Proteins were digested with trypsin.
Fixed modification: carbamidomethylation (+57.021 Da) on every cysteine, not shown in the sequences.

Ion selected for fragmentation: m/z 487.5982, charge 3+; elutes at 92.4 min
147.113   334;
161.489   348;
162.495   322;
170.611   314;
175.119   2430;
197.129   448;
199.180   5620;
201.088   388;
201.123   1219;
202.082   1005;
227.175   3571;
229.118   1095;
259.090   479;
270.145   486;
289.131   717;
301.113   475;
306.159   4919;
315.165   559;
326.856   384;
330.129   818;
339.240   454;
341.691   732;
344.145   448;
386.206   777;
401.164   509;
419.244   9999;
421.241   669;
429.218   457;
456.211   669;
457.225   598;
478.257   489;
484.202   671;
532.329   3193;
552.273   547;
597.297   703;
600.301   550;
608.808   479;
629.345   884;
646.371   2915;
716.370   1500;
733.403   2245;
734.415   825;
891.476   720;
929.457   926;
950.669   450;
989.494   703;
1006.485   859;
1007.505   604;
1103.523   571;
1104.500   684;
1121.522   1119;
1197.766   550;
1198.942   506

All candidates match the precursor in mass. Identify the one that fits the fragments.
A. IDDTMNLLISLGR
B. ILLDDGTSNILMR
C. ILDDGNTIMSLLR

Choice B (ILLDDGTSNILMR). Ion types: b and y; matched: 3 for A, 10 for B and 3 for C.

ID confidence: 0.99
Fragment assignments:
  175.119 y1+
  306.159 y2+
  419.244 y3+
  532.329 y4+
  646.371 y5+
  733.403 y6+
  891.476 y8+
  1121.522 y10+
  227.175 b2+
  929.457 b9+
  289.131 y2-NH3+
  629.345 y5-NH3+
  716.370 y6-NH3+
  1103.523 y10-H2O+
  1104.500 y10-NH3+
  608.808 y11-H2O++
  199.180 a2+
  201.123 internal LD-CO
  202.082 internal SN
  229.118 internal LD
  315.165 internal SNI
  344.145 internal LDD
  401.164 internal LDDG